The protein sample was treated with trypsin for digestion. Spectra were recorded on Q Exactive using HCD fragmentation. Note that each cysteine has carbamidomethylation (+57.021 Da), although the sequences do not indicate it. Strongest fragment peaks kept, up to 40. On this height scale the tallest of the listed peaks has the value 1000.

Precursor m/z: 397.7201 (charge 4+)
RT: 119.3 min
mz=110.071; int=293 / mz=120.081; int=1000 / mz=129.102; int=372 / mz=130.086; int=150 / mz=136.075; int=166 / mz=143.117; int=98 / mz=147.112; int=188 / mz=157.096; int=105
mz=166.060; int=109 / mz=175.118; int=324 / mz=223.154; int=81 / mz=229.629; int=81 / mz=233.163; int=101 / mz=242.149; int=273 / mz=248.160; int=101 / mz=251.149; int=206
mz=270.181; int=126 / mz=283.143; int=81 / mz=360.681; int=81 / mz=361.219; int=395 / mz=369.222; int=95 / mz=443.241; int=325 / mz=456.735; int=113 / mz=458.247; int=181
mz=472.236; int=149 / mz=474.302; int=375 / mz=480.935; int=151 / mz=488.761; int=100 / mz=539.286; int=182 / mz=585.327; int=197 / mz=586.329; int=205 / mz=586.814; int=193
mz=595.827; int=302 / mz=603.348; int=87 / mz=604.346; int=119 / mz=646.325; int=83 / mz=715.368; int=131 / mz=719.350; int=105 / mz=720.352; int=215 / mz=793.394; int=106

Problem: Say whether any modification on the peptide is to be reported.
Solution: Nope.

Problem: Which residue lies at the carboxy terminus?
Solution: Lysine (K).

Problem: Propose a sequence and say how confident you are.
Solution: FIHLTYRPSGPATK (prob. 99%)

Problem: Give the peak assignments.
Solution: Imm-H = 110.071, Imm-F = 120.081, y1-H2O = 129.102, y1-NH3 = 130.086, Imm-Y = 136.075, y1 = 147.112, int. IH-CO = 223.154, a2 = 233.163, y2 = 248.160, int. IH = 251.149, y12^3 = 443.241, y13^3 = 480.935, y9^2 = 488.761, y10^2 = 539.286, b10^2 = 586.814, y11^2 = 595.827
Probably mixed in: KVDELELSVR/3 at m/z 396.56, with y1 = 175.118, y3 = 361.219, b4 = 472.236, y4 = 474.302, b5 = 585.327, y5 = 603.348